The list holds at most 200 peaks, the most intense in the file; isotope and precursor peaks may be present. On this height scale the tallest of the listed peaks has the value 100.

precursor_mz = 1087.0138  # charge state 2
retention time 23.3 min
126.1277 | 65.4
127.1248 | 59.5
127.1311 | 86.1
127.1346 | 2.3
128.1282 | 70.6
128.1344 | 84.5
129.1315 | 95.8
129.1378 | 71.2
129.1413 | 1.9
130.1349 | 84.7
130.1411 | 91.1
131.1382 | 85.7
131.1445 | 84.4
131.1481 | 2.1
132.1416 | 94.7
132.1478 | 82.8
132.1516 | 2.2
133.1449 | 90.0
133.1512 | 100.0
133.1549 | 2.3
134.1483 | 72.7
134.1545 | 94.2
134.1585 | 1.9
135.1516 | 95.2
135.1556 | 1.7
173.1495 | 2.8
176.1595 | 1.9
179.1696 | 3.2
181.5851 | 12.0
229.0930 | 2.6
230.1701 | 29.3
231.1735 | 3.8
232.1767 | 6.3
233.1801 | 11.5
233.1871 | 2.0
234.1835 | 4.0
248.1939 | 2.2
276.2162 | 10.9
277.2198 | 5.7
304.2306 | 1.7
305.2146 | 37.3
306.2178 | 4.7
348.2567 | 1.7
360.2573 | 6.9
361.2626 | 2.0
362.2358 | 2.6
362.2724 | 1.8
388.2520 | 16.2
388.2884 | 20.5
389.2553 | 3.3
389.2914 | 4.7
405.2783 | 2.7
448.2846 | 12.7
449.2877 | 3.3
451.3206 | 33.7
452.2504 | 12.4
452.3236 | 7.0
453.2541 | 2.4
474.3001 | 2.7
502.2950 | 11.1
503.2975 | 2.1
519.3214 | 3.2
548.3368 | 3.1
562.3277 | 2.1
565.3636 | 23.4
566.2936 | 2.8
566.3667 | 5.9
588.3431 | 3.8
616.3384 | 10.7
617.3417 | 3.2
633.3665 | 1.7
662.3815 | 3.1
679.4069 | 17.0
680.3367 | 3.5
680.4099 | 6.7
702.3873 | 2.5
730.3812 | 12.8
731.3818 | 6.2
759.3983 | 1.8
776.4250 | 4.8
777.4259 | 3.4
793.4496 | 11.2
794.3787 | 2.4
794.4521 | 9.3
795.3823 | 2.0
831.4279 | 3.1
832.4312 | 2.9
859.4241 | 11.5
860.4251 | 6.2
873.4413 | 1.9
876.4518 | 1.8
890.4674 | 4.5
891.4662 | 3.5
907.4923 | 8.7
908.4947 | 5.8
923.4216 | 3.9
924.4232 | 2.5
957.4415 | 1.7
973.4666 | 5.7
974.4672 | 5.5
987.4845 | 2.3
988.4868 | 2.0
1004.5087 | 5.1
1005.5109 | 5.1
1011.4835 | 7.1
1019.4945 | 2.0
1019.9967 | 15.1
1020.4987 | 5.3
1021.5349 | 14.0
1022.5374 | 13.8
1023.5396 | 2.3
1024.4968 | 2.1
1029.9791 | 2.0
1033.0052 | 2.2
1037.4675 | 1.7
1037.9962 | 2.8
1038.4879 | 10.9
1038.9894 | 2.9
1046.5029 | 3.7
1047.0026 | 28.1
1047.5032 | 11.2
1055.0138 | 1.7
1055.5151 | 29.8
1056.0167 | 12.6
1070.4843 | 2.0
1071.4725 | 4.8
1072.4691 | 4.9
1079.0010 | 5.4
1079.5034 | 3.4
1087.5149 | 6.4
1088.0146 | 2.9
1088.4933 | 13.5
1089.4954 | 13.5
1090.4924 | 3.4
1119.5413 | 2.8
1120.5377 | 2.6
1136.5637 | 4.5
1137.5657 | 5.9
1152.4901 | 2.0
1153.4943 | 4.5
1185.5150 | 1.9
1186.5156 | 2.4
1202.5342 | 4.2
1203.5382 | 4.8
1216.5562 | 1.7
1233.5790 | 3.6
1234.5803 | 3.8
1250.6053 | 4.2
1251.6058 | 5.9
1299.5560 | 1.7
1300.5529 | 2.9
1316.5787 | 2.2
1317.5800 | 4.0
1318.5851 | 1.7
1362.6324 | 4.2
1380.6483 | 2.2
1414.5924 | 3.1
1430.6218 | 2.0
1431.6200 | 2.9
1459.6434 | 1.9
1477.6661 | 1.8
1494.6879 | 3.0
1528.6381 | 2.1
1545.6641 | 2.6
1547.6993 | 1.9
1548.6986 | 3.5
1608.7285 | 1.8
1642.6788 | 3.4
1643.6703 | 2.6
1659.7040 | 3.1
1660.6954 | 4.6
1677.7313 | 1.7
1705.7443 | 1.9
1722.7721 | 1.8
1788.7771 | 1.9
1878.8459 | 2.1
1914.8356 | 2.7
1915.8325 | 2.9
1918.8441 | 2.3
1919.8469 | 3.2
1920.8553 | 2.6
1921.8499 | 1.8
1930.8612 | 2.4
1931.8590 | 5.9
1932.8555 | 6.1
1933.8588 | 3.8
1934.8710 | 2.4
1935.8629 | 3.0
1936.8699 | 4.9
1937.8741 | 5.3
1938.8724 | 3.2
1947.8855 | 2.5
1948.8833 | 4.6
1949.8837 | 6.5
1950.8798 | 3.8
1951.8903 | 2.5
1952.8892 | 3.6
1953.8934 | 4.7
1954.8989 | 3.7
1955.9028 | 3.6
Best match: (tmtpro)-M(ox)NNNENDNNNNNK(tmtpro)
Assignment confidence: 99%
Not ruled out: none in contention
PTMs: a TMTpro tag on the N-terminus, oxidation on M1 and a TMTpro tag on K13
Calculated monoisotopic mass: 2172.0111 Da
Precursor mass error: +0.9 ppm
Matched intensity: 78%
Bonds covered: 12 of 12
Residues whose order the peaks leave open: none
Ions assigned: [(451.3206, "y1"), (565.3636, "y2"), (679.4069, "y3"), (793.4496, "y4"), (907.4923, "y5"), (1021.5349, "y6"), (1136.5637, "y7"), (1250.6053, "y8"), (452.2504, "b1"), (566.2936, "b2"), (680.3367, "b3"), (794.3787, "b4"), (923.4216, "b5"), (1037.4675, "b6"), (1152.4901, "b7"), (548.3368, "y2-NH3"), (662.3815, "y3-NH3"), (776.4250, "y4-NH3"), (890.4674, "y5-NH3"), (1004.5087, "y6-NH3"), (1119.5413, "y7-NH3"), (1233.5790, "y8-NH3"), (1362.6324, "y9-NH3"), (502.2950, "b2-CH4SO"), (616.3384, "b3-CH4SO"), (730.3812, "b4-CH4SO"), (859.4241, "b5-CH4SO"), (973.4666, "b6-CH4SO"), (1088.4933, "b7-CH4SO"), (1202.5342, "b8-CH4SO"), (1316.5787, "b9-CH4SO"), (1430.6218, "b10-CH4SO"), (1055.0138, "precursor-CH4SO++"), (305.2146, "intact tag"), (126.1277, "reporter"), (127.1248, "reporter"), (127.1311, "reporter"), (127.1346, "reporter"), (128.1282, "reporter"), (128.1344, "reporter"), (129.1315, "reporter"), (129.1378, "reporter"), (129.1413, "reporter"), (130.1349, "reporter"), (130.1411, "reporter"), (131.1382, "reporter"), (131.1445, "reporter"), (131.1481, "reporter"), (132.1416, "reporter"), (132.1478, "reporter"), (132.1516, "reporter"), (133.1449, "reporter"), (133.1512, "reporter"), (133.1549, "reporter"), (134.1483, "reporter"), (134.1545, "reporter"), (134.1585, "reporter"), (135.1516, "reporter"), (135.1556, "reporter"), (306.2178, "intact tag isotope"), (452.3236, "y1 isotope"), (453.2541, "b1 isotope"), (503.2975, "b2-CH4SO isotope"), (566.3667, "y2 isotope"), (617.3417, "b3-CH4SO isotope"), (680.4099, "y3 isotope"), (731.3818, "b4-CH4SO isotope"), (777.4259, "y4-NH3 isotope"), (794.4521, "y4 isotope"), (795.3823, "b4 isotope"), (860.4251, "b5-CH4SO isotope"), (891.4662, "y5-NH3 isotope"), (908.4947, "y5 isotope"), (924.4232, "b5 isotope"), (974.4672, "b6-CH4SO isotope"), (1005.5109, "y6-NH3 isotope"), (1022.5374, "y6 isotope"), (1023.5396, "y6 2nd isotope"), (1089.4954, "b7-CH4SO isotope"), (1090.4924, "b7-CH4SO 2nd isotope"), (1120.5377, "y7-NH3 isotope"), (1137.5657, "y7 isotope"), (1203.5382, "b8-CH4SO isotope"), (1234.5803, "y8-NH3 isotope"), (1251.6058, "y8 isotope"), (1431.6200, "b10-CH4SO isotope")]

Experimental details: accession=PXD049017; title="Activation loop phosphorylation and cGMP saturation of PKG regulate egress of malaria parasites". Sample from Plasmodium falciparum 3D7. The protease used was trypsin. Run on Orbitrap Eclipse, fragmented with HCD.